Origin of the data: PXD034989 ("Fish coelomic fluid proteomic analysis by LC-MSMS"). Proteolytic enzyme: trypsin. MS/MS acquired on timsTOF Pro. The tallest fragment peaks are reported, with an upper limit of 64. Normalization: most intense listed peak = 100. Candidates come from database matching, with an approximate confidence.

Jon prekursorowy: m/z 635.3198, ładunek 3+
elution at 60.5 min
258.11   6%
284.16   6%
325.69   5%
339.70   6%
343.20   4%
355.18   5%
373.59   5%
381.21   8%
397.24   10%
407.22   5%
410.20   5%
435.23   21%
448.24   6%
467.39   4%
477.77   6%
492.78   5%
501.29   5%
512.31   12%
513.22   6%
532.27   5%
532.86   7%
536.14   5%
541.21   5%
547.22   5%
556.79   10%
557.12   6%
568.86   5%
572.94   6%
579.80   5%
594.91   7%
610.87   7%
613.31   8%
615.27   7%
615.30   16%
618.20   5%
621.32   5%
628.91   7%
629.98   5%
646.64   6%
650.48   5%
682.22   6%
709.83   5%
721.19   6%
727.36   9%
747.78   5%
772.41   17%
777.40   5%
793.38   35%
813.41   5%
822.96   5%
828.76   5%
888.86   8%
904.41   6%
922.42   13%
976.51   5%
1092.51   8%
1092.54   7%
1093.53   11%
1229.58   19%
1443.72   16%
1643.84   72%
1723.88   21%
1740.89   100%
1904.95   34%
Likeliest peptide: YPTVTIHGIEGGFSGPGSK 0.99
Formula: C86H130N22O27 | Calculated monoisotopic mass: 1902.9476 Da | Error: -5.3 ppm | Backbone bonds with an ion: 10 of 18 | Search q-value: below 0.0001 | Order not fixed by the main ion series: T3-V4, T5-I6, S14-K19
Peak identities: 435.23 b8++; 512.31 internal-PTVTI; 532.27 y6+; 613.31 b12++; 615.30 y13++; 793.38 y9+; 813.41 y17-H2O++; 904.41 y10-H2O+; 922.42 y10+; 1092.54 y12+; 1229.58 y13+; 1443.72 y15+; 1643.84 y17+; 1723.88 y18-NH3+; 1740.89 y18+